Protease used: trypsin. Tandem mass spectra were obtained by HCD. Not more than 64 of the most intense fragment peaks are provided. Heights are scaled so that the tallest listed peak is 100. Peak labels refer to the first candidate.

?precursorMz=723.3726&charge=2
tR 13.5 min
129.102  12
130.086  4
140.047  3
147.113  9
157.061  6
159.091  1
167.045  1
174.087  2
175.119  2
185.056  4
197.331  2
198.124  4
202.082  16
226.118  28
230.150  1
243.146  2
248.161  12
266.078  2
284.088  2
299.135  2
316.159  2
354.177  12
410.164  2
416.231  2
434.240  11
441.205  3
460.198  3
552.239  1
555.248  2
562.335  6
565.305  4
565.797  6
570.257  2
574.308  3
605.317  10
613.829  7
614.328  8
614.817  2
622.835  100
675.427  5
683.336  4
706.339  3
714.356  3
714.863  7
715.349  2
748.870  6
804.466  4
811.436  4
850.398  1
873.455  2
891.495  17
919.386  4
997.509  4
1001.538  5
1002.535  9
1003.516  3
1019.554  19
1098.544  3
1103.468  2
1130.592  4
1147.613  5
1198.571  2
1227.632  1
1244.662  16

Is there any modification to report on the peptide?
No, nothing to report.

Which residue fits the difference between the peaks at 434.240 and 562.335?
Subtraction gives 128.095, which matches the residue mass of lysine (K) (128.095).

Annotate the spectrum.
{"129.10": "y1-18", "130.09": "y1-17", "147.11": "y1", "159.09": "W immonium", "174.09": "a2", "185.06": "b2-17", "198.12": "int. PQ-28", "202.08": "b2", "226.12": "int. PQ", "230.15": "y2-18", "248.16": "y2", "299.14": "b3", "354.18": "int. PQQ", "410.16": "b4-17", "416.23": "y3-18", "434.24": "y3", "555.25": "b5", "562.34": "y4", "565.31": "y9-18^2", "565.80": "y9-17^2", "574.31": "y9^2", "613.83": "y10-18^2", "614.33": "y10-17^2", "622.84": "y10^2", "683.34": "int. PQQSEL", "714.86": "p-17^2", "804.47": "y6", "891.50": "y7", "1001.54": "y8-18", "1002.54": "y8-17", "1019.55": "y8", "1130.59": "y9-17", "1147.61": "y9", "1227.63": "y10-17", "1244.66": "y10"}

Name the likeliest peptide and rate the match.
SNPQQSELKWTK (0.99)

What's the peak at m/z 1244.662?
m/z 1244.662 represents y10, namely the last 10 residues (PQQSELKWTK), charge 1+.

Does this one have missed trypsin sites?
Yes: after K9 (1 in all).